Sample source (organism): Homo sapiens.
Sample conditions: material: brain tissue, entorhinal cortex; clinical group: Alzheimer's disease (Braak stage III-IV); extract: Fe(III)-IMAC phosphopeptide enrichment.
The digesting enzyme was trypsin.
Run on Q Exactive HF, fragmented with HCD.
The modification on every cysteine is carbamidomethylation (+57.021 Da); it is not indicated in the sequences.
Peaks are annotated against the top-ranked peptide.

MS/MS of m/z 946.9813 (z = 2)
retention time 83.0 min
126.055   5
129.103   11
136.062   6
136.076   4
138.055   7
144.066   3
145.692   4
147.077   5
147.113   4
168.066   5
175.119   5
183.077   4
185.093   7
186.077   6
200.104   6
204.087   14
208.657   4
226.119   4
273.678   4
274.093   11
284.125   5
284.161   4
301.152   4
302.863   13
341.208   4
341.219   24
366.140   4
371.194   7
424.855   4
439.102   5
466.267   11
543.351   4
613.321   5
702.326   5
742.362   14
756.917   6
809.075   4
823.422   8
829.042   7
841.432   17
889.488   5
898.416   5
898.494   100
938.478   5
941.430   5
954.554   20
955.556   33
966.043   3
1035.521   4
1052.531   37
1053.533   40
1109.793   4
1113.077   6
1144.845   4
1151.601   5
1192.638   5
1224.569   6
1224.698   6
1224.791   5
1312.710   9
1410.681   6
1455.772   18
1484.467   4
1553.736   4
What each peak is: 147.11 (y(1) +K); 341.22 (y(3) +PP); 702.33 (y(6) +PPS(+79.97)); 1052.53 (y(9) +PPR); 1151.60 (y(10) +V); 185.09 (b(2) +SP); 284.16 (b(3) +V); 371.19 (b(4) +S); 613.32 (b(6) +IE); 742.36 (b(7) +E); 841.43 (b(8) +V); 938.48 (b(9) +P); 129.10 (y(1)-H2O); 954.55 (y(9)-H3PO4); 466.27 (b(5)-H2O); 823.42 (b(8)-H2O); 1053.53 (y(9) M+1)
Putative IDs: {"SPVSIEEVPPRPPS(+79.97)PPK": "99%"}
Modified residues: phosphorylation on S14
Elemental formula: C82H134N21O28P
Calculated mass: 1891.9445 Da
Precursor error: +1.9 ppm
Explained intensity: 37%
Bonds covered: 10 of 16
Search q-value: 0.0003
Source protein: Solute carrier family 15 member 2 (SLC15A2, Q16348)
Species: Homo sapiens
Peptide ends: one end was not made by the enzyme
Order not shown by the fragments: S1-P2, I5-E6, P10-R11, P12-S14